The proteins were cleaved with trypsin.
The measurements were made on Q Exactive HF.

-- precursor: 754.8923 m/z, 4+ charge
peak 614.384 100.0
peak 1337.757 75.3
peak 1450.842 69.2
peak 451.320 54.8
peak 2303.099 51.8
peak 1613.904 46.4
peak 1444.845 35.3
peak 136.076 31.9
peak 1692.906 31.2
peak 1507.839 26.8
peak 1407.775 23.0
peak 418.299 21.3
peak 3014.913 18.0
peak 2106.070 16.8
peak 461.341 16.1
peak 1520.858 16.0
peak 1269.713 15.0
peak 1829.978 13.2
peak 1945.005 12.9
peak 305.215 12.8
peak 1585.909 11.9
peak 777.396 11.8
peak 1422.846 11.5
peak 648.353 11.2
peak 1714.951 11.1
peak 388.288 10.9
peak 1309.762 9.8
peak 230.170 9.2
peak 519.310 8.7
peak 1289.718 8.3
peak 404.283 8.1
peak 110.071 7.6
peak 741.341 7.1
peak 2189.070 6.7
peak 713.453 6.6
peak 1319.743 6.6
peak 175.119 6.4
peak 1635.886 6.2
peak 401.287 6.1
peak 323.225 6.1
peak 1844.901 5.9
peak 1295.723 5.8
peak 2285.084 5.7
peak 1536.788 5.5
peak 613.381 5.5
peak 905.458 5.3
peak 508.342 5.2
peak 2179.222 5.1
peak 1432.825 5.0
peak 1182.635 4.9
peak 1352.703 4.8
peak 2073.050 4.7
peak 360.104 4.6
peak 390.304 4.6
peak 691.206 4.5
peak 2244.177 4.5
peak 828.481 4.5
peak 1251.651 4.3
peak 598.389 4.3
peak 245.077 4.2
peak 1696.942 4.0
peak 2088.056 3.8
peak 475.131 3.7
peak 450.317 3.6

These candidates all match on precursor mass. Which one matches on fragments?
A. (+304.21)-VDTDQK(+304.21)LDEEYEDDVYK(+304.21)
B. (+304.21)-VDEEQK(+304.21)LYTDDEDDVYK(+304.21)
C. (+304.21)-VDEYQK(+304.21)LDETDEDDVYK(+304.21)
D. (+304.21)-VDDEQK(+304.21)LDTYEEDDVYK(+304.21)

B, sequence (+304.21)-VDEEQK(+304.21)LYTDDEDDVYK(+304.21). Series b and y, matched ions: 9 for A, 16 for B, 10 for C and 8 for D.

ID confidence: near certain, 99%
Assigned peaks: {"y2": 614.38, "b6": 1337.76, "b7": 1450.84, "y1": 451.32, "b8": 1613.90, "imm Y": 136.08, "b10": 1829.98, "b11": 1945.01, "cleaved tag": 305.22, "a8": 1585.91, "b4": 777.40, "a7": 1422.85, "b3": 648.35, "b9": 1714.95, "a6": 1309.76, "b2": 519.31, "b1": 404.28, "b13": 2189.07, "y3": 713.45, "b6-H2O": 1319.74, "b5": 905.46, "b7-H2O": 1432.83, "int(DDE)": 360.10, "y4": 828.48, "int(DE)": 245.08, "b9-H2O": 1696.94, "int(DDED)": 475.13}